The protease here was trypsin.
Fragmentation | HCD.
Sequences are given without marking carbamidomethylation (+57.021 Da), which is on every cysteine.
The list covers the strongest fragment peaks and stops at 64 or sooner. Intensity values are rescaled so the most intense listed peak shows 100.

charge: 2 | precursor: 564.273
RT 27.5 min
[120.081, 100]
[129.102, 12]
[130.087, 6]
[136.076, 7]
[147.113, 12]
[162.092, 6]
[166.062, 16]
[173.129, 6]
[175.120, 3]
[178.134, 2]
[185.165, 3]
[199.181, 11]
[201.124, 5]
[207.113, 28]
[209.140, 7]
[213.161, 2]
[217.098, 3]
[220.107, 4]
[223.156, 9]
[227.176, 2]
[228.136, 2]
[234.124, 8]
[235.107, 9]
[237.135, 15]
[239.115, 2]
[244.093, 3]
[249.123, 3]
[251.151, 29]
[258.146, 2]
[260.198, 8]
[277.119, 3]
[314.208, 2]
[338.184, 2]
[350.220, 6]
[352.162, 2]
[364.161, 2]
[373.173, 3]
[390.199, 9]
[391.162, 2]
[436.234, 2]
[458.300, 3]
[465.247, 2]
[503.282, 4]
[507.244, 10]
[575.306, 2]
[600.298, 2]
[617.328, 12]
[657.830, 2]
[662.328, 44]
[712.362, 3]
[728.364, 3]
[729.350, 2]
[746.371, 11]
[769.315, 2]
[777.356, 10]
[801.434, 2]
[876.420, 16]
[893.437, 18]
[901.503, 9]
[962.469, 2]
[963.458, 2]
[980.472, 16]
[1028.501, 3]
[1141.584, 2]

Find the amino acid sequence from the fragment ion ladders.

The precursor's neutral mass is 1126.531 Da, given m/z 564.273 and charge 2+.

Reading from the C-terminal end, the y series starts at water plus a proton (19.018):
y1 147.113: +128.095 = K
y3 390.199: +243.086 = a gap that fits D + Q, or E + N, or G + W (order open)
y4 503.282: +113.083 = L/I
y5 617.328: +114.046 = N
y6 746.371: +129.043 = E
y7 893.437: +147.066 = F
y8 980.472: +87.035 = S
Gap from the last y ion to MH+: 147.07 = F

What the steps support is FSFENL[243.086 Da]K; they leave the rest open. L is written for L/I.

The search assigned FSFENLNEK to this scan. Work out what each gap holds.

243.086 = NE (calculated 243.086)
The peptide's calculated mass is 1126.529 Da.

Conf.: 0.99
Peak identities:
147.113 y1
390.199 y3
503.282 y4
617.328 y5
746.371 y6
893.437 y7
980.472 y8
235.107 b2
129.102 y1-H2O
130.087 y1-NH3
258.146 y2-H2O
373.173 y3-NH3
600.298 y5-NH3
728.364 y6-H2O
729.350 y6-NH3
876.420 y7-NH3
962.469 y8-H2O
963.458 y8-NH3
217.098 b2-H2O
364.161 b3-H2O
207.113 a2
228.136 int(NL)
244.093 int(EN)
249.123 int(FE-CO)
277.119 int(FE)
391.162 int(FEN)
120.081 imm F
Apparently also in the isolation window: LHVDPENFR/2 at m/z 563.79, with y1 175.120, b2 251.151, b3 350.220, y3 436.234, b4 465.247, y5 662.328, y6 777.356